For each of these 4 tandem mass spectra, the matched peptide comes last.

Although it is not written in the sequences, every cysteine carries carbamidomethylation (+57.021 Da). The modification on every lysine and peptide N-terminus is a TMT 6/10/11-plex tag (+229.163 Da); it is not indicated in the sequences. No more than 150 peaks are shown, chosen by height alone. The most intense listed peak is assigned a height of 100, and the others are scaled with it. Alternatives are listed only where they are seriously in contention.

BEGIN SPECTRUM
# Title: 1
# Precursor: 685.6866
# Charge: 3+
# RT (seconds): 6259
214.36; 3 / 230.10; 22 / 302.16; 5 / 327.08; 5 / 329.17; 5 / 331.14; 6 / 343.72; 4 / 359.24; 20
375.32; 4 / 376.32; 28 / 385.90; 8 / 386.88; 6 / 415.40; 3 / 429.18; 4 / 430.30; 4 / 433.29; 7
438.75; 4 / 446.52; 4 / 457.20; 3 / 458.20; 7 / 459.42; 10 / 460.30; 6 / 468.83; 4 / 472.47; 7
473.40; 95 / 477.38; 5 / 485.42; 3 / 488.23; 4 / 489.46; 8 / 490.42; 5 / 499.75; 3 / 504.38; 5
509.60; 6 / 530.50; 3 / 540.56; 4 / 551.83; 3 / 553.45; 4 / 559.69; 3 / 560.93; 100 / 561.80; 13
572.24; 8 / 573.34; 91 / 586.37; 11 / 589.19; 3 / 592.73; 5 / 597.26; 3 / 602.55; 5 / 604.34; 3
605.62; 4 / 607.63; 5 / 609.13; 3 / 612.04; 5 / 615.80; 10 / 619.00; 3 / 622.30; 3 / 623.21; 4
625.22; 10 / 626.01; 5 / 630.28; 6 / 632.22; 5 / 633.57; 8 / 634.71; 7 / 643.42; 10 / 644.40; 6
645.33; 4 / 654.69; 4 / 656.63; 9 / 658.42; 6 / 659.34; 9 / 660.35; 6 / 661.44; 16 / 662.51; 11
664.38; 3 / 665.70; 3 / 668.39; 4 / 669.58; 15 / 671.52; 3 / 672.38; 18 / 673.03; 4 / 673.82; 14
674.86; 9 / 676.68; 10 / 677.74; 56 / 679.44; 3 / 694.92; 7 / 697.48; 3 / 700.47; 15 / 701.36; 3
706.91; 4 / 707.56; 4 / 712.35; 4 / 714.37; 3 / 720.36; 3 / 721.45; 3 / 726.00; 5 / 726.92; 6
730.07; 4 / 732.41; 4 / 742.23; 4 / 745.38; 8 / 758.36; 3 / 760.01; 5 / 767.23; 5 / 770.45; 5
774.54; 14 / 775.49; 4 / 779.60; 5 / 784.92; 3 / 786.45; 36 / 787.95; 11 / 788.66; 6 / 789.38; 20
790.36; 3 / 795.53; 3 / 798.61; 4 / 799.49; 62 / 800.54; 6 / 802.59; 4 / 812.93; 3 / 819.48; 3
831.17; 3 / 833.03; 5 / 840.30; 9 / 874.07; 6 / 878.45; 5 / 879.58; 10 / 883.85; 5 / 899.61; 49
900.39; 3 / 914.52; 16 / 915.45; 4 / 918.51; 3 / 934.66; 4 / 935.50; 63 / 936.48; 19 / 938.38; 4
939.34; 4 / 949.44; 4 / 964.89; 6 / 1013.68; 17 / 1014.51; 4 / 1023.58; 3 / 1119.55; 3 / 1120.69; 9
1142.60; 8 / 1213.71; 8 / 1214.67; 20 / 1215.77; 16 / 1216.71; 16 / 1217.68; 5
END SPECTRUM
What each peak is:
* 376.32 = y1+
* 489.46 = y2+
* 604.34 = y3+
* 661.44 = y4+
* 789.38 = y5+
* 936.48 = y6+
* 1023.58 = y7+
* 1120.69 = y8+
* 560.93 = y8++
* 677.74 = y10++
* 799.49 = y13++
* 329.17 = b1+
* 935.50 = b7+
* 1119.55 = b9+
* 840.30 = b14++
* 359.24 = y1-NH3+
* 586.37 = y3-H2O+
* 643.42 = y4-H2O+
* 770.45 = b6-H2O+
* 459.42 = b7-H2O++
* 430.30 = a2+
* 790.36 = y5+ isotope
Likeliest peptide: VEADGSFPSM[Oxidation]QGDLK, probability 0.99
Precursor mass error: -0.8 ppm; Matched intensity: 31%; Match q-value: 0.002; Measured neutral mass: 2054.038 Da

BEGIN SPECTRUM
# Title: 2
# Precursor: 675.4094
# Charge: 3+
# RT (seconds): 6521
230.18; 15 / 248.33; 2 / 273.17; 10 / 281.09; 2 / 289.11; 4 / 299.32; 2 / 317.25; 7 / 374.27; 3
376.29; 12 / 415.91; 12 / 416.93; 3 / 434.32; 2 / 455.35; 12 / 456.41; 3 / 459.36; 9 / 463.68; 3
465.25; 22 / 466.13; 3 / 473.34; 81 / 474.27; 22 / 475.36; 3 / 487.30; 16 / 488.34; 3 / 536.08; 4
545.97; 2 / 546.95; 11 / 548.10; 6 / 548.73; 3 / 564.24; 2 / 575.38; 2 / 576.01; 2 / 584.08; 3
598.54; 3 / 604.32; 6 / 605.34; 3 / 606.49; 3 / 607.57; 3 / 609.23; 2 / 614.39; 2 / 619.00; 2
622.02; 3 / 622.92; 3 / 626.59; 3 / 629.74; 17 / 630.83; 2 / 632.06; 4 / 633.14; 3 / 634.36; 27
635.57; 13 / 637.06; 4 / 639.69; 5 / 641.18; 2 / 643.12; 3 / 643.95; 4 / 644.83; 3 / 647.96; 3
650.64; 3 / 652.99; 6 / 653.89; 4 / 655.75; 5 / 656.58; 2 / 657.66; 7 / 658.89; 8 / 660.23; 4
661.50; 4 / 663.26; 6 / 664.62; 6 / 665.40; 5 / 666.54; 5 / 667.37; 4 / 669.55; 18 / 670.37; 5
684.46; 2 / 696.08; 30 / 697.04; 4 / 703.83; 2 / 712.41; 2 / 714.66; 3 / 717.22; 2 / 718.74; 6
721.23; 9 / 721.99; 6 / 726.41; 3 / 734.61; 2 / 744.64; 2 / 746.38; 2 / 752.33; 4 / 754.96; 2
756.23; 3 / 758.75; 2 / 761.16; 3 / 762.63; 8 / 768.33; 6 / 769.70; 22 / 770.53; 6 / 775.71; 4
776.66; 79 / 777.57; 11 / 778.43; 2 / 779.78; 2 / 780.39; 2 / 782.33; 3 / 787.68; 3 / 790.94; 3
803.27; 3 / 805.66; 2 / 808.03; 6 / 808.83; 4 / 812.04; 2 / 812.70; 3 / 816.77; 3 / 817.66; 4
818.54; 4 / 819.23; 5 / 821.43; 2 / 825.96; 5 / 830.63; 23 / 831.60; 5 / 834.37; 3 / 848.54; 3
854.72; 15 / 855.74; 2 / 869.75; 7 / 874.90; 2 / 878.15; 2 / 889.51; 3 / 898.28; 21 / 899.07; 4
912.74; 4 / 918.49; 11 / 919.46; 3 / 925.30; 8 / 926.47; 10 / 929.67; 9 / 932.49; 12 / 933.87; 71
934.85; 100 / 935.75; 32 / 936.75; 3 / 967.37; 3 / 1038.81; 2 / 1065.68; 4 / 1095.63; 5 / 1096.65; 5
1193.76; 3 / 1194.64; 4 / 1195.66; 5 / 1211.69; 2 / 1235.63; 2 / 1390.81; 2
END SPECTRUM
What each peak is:
* 376.29 = y1+
* 473.34 = y2+
* 830.63 = y3+
* 415.91 = y3++
* 929.67 = y4+
* 465.25 = y4++
* 546.95 = y5++
* 1390.81 = y8+
* 696.08 = y8++
* 769.70 = y9++
* 854.72 = y11++
* 317.25 = b1+
* 374.27 = b2+
* 487.30 = b3+
* 634.36 = b4+
* 818.54 = b6+
* 932.49 = b7+
* 1095.63 = b8+
* 1194.64 = b9+
* 776.66 = b10++
* 455.35 = y2-H2O+
* 459.36 = a3+
* 669.55 = precursor-H2O+++
* 456.41 = y2-H2O+ isotope
* 474.27 = y2+ isotope
* 488.34 = b3+ isotope
* 831.60 = y3+ isotope
Likeliest peptide: SGIFPSNYVKPK, probability 0.99
Precursor mass error: -0.5 ppm; Matched intensity: 40%; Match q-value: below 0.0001; Measured neutral mass: 2023.206 Da

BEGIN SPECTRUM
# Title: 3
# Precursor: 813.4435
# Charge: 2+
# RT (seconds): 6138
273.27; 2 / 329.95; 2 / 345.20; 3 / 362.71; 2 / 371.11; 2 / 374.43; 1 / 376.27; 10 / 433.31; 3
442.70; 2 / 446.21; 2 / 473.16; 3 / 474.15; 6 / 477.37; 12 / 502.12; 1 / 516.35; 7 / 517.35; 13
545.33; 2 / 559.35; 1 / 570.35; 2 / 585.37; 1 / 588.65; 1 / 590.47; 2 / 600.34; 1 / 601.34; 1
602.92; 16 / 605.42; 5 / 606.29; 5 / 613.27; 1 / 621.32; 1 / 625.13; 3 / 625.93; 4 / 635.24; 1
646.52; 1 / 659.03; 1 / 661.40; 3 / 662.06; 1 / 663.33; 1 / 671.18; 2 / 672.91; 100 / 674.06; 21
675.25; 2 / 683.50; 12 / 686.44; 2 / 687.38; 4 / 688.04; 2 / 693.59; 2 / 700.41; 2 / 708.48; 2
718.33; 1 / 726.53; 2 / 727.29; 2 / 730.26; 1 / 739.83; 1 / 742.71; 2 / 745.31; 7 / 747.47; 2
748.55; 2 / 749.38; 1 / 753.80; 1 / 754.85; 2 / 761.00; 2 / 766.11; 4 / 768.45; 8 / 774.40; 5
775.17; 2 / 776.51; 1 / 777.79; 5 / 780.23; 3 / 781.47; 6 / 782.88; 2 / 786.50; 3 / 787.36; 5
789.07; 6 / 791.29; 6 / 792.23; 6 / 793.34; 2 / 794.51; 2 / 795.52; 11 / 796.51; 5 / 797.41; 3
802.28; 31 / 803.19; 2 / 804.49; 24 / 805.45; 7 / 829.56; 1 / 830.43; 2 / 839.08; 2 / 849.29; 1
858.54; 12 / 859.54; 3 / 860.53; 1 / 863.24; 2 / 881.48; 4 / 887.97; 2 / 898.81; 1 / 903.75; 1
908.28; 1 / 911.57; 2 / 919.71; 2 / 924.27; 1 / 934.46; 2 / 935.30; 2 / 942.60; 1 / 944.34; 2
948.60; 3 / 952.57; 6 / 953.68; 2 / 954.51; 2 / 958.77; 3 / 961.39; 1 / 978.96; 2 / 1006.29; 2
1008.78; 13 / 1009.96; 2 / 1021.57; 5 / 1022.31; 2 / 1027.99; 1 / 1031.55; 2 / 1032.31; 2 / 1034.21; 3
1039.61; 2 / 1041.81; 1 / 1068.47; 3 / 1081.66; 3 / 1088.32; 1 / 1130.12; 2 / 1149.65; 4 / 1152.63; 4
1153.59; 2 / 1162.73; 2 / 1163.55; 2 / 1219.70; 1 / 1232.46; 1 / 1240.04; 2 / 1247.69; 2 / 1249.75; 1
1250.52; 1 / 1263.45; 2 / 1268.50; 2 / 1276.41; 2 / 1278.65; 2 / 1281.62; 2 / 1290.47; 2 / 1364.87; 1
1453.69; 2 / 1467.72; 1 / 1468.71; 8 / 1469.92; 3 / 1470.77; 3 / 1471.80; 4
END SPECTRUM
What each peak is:
* 376.27 = y1+
* 477.37 = y2+
* 605.42 = y3+
* 768.45 = y4+
* 881.48 = y5+
* 952.57 = y6+
* 1081.66 = y7+
* 1152.63 = y8+
* 345.20 = b1+
* 474.15 = b2+
* 545.33 = b3+
* 745.31 = b5+
* 858.54 = b6+
* 1021.57 = b7+
* 1149.65 = b8+
* 727.29 = b5-H2O+
* 517.35 = a3+
* 830.43 = a6+
* 804.49 = precursor-H2O++
* 859.54 = b6+ isotope
* 953.68 = y6+ isotope
* 1153.59 = y8+ isotope
Likeliest peptide: DEAEALYQTK, probability 0.99
Precursor mass error: +0.6 ppm; Matched intensity: 23%; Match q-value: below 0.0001; Measured neutral mass: 1624.872 Da

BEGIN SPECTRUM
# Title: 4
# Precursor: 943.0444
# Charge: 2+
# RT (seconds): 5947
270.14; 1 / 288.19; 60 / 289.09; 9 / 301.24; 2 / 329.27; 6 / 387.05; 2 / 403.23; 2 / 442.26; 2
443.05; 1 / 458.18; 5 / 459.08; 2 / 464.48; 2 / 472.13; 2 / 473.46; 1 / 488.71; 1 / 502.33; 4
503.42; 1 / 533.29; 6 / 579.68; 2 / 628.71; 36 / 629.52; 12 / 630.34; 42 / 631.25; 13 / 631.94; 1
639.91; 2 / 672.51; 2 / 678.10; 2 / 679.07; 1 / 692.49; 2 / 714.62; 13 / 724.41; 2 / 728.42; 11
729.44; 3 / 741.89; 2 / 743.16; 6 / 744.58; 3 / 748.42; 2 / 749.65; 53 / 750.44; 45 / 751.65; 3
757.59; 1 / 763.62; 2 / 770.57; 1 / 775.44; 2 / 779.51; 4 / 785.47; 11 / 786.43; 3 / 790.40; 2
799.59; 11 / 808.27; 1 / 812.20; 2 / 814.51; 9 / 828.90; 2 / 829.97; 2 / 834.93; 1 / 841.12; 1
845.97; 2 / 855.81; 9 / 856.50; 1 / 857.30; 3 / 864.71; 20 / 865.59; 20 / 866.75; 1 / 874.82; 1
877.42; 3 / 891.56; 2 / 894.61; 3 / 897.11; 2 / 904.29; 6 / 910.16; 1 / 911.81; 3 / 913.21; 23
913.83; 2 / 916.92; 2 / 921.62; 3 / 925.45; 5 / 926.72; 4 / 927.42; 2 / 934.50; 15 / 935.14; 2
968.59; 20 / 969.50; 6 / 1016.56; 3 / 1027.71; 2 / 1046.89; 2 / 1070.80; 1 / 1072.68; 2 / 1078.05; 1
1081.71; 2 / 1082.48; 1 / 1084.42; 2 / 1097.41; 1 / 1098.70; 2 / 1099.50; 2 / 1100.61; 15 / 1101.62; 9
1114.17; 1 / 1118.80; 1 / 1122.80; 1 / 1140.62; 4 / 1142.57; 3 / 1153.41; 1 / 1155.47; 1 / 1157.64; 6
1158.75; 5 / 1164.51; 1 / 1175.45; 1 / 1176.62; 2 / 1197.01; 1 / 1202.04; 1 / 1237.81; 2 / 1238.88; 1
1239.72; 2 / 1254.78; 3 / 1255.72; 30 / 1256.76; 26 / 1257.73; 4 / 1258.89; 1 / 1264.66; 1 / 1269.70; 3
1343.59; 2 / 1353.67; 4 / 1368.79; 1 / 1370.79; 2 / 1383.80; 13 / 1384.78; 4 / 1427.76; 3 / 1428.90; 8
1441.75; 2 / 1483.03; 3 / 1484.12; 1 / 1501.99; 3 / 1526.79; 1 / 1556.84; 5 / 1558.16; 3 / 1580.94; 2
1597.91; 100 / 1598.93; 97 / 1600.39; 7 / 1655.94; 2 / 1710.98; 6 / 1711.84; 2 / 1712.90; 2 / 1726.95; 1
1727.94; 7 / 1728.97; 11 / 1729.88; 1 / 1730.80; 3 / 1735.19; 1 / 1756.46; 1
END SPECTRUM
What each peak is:
* 288.19 = y2+
* 502.33 = y4+
* 728.42 = y6+
* 785.47 = y7+
* 1255.72 = y9+
* 628.71 = y9++
* 1427.76 = y11+
* 714.62 = y11++
* 1556.84 = y12+
* 329.27 = b1+
* 458.18 = b2+
* 630.34 = b4+
* 1100.61 = b6+
* 1157.64 = b7+
* 1254.78 = b8+
* 1383.80 = b9+
* 1597.91 = b11+
* 799.59 = b11++
* 1710.98 = b12+
* 1353.67 = y10-NH3+
* 1140.62 = b7-NH3+
* 301.24 = a1+
* 459.08 = b2+ isotope
* 503.42 = y4+ isotope
* 729.44 = y6+ isotope
* 786.43 = y7+ isotope
* 1101.62 = b6+ isotope
* 1158.75 = b7+ isotope
* 1256.76 = y9+ isotope
* 1384.78 = b9+ isotope
* 1598.93 = b11+ isotope
* 1711.84 = b12+ isotope
Likeliest peptide: VEGDLKGPEVDIR, probability 0.99
Precursor mass error: +1.1 ppm; Matched intensity: 53%; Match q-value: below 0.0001; Measured neutral mass: 1884.074 Da

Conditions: Sample source (organism): Homo sapiens. enzyme=trypsin. The peptide ions were fragmented by CID; the mass spectrometer was Orbitrap Fusion. Fragments were measured at unit resolution, so match them within 0.5 m/z.